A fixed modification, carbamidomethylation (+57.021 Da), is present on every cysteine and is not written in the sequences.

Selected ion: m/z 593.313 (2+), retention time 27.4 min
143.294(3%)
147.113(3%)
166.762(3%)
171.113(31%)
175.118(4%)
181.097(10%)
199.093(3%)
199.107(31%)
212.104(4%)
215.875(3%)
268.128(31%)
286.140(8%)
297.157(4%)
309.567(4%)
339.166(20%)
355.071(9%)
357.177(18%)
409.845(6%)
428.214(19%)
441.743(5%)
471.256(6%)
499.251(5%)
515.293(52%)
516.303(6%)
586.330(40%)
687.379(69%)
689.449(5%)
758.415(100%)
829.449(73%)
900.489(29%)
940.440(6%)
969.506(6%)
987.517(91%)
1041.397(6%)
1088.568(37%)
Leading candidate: PTSAAATAPSGVR - 0.99
Modified residues: none
Molecular formula: C49H84N16O18
Matched intensity: 91%
Bond coverage: 9 of 12
Source protein: Tubulinyl-Tyr carboxypeptidase 1 (VASH1, Q7L8A9)
Residues whose order the peaks leave open: P9-V12
Peaks accounted for:
171.113 a2
175.118 y1
181.097 b2-H2O
199.107 b2
268.128 b3-H2O
286.140 b3
339.166 b4-H2O
357.177 b4
428.214 b5
441.743 y10-H2O++
471.256 a6
499.251 b6
515.293 y5
586.330 y6
687.379 y7
758.415 y8
829.449 y9
900.489 y10
969.506 y11-H2O
987.517 y11
1088.568 y12

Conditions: The material is from Homo sapiens. Fragmentation was done with HCD.